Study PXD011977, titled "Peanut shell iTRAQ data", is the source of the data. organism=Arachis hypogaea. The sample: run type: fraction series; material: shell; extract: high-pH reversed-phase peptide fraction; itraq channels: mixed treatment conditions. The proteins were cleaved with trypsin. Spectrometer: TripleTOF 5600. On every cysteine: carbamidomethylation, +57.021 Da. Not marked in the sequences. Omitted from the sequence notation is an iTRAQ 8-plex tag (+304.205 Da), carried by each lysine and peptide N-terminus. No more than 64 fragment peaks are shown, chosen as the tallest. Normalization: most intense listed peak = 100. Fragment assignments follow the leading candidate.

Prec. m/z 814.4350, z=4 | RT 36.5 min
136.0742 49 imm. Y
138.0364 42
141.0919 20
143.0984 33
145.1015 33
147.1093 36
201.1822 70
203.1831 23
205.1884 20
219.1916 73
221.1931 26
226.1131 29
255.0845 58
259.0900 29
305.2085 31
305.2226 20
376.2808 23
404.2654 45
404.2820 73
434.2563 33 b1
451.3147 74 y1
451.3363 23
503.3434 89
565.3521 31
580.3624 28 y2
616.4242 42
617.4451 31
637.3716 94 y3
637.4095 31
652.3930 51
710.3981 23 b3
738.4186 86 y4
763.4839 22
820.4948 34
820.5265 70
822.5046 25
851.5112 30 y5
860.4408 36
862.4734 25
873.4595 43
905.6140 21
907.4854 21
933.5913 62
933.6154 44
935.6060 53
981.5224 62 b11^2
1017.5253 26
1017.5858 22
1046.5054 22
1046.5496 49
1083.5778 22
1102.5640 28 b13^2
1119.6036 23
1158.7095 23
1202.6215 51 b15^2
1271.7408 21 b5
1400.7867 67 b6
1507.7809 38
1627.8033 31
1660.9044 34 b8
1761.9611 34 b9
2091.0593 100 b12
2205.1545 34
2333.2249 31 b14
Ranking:
1. EYLKEEPYTAEEIEAITGEK | 99%
Modified residues: only the fixed ones
Molecular formula: C125[13C]21H232N31[15N]3O48
Calculated mass: 3253.7374 Da
Error: -8.1 ppm
Backbone bonds with an ion: 15 of 19
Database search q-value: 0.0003
Protein: Galactokinase (Ahy_B01g055503, A0A445AWB8)
Residues: 320-339
Residues the ladder does not order: Y2-L3, K4-E5, P7-Y8, A10-E11